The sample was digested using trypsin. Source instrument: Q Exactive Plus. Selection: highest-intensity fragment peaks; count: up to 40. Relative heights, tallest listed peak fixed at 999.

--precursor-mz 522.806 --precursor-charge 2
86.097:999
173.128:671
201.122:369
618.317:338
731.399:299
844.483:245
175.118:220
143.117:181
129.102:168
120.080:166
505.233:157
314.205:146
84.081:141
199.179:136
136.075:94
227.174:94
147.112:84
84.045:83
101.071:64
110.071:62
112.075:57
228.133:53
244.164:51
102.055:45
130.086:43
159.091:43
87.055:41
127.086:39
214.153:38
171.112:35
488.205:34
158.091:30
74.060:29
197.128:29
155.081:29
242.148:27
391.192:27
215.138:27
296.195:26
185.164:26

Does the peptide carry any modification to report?
Negative.

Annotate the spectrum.
175.118	y1
391.192	y3
505.233	y4
618.317	y5
731.399	y6
844.483	y7
201.122	b2
314.205	b3
158.091	y1-NH3
488.205	y4-NH3
296.195	b3-H2O
173.128	a2
199.179	int(II-CO)
227.174	int(II)
228.133	int(IN)
74.060	T immonium
86.097	L/I immonium
87.055	N immonium

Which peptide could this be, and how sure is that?
SIILINTDR
Confidence: almost certain, 99%